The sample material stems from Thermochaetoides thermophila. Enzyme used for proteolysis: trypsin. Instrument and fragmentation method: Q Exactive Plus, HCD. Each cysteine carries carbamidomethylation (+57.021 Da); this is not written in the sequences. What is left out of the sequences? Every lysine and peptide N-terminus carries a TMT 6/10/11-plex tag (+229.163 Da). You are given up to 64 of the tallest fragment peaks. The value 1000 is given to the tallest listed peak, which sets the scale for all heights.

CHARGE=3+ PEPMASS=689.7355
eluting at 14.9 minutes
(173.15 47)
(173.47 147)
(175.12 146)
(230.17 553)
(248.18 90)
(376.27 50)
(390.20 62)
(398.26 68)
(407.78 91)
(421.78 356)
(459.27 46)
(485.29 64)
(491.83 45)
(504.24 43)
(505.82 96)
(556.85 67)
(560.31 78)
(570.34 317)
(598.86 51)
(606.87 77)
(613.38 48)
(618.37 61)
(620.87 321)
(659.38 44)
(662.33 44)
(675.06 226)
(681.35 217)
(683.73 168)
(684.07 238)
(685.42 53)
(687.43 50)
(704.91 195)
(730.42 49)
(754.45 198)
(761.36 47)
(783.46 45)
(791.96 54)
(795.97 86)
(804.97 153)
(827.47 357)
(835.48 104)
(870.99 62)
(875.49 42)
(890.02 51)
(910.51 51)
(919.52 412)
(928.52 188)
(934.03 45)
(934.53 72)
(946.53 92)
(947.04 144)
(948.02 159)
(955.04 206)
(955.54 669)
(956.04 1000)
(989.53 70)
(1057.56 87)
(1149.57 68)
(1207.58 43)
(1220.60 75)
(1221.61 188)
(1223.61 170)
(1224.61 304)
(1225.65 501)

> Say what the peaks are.
- y1 +R, 175.12
- y4 +LGN, 459.27
- y5 +T, 560.31
- y6 +V, 659.38
- y7 +A, 730.42
- y8 +P, 827.47
- y9 +T, 928.52
- y10 +E, 1057.56
- y12 +PA, 1225.65
- y13++ +K, 791.96
- y14++ +S, 835.48
- y15++ +A, 870.99
- b2 +PA, 398.26
- b3 +S, 485.29
- b4++ +K, 421.78
- b6++ +PA, 505.82
- b7++ +E, 570.34
- b8++ +T, 620.87
- b10++ +PA, 704.91
- b11++ +V, 754.45
- b12++ +T, 804.97
- b14++ +LG, 890.02
- b15++ +N, 947.04
- y9-H2O, 910.51
- b12-H2O++, 795.97
- parent-H2O+++, 683.73
- parent-NH3+++, 684.07
- int. ASKP, 613.38
- intact tag, 230.17

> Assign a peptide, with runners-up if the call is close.
1) PASKPAETPAVTLGNR, 0.99

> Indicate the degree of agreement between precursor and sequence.
The calculated value is m/z 689.7369, and the resulting error is -2.1 ppm.

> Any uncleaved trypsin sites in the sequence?
None were missed.

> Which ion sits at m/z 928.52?
The annotation at m/z 928.52 is y9, which stands for the last 9 residues (TPAVTLGNR), charge 1+.